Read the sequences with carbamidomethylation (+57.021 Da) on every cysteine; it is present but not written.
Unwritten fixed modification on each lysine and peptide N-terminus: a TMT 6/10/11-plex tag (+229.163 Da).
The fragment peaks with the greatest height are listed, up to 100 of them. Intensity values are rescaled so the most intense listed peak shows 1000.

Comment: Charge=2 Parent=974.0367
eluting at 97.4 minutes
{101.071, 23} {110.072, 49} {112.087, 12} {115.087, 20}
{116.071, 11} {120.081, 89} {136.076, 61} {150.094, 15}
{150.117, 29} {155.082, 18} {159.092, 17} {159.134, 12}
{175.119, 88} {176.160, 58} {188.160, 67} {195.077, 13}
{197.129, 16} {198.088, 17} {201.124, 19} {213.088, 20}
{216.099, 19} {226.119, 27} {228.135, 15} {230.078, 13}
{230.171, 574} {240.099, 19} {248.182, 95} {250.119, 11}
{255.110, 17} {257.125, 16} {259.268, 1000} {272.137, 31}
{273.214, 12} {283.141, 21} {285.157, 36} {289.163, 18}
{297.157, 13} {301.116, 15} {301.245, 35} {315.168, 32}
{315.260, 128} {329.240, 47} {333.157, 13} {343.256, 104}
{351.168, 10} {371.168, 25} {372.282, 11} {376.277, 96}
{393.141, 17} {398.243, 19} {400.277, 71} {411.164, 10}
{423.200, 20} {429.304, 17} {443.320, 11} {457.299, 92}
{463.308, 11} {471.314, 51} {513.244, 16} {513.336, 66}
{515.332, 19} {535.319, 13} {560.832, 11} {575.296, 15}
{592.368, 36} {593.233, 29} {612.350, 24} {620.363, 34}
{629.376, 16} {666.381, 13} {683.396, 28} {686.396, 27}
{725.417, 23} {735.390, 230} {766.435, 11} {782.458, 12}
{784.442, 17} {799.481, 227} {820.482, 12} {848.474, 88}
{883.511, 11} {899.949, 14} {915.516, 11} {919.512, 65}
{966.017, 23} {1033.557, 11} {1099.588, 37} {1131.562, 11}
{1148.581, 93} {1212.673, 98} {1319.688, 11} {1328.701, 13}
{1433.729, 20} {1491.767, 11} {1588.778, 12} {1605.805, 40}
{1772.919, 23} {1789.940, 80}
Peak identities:
ion	m/z
immonium R-NH3	112.087
immonium Y	136.076
y1	175.119
cleaved tag	230.171
y2-NH3	272.137
int. LGN	285.157
y2	289.163
int. AND	301.116
a1	315.260
b1	343.256
int. NYD	393.141
int. LGNL	398.243
a2	429.304
b2	457.299
y4	515.332
a3	592.368
y5-NH3	612.350
b3	620.363
y5	629.376
y6	686.396
b4	735.390
y7-NH3	782.458
y7	799.481
a5	820.482
b5	848.474
b6	919.512
b7	1033.557
y10	1099.588
b8-NH3	1131.562
b8	1148.581
y11	1212.673
Match: INYDLANDLGNLLNR
P(correct): 0.90
Molecular formula: C82[13C]4H140N23[15N]O27
Monoisotopic mass: 1946.0424 Da
Explained intensity: 45%
Bond coverage: 13 of 14
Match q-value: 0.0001
Protein's organism: Bacillus subtilis
Residues whose order the peaks leave open: none

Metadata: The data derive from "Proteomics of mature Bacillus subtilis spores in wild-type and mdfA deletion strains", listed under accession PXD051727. Sample: Bacillus subtilis PY79. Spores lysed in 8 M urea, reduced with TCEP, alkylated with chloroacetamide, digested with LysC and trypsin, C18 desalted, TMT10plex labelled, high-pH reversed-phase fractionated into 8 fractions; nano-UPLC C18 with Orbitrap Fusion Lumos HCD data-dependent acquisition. Sample details: strain: PY79; material: mature spores; extract: high pH reversed-phase peptide fraction; fraction: 5. The digest was prepared with trypsin.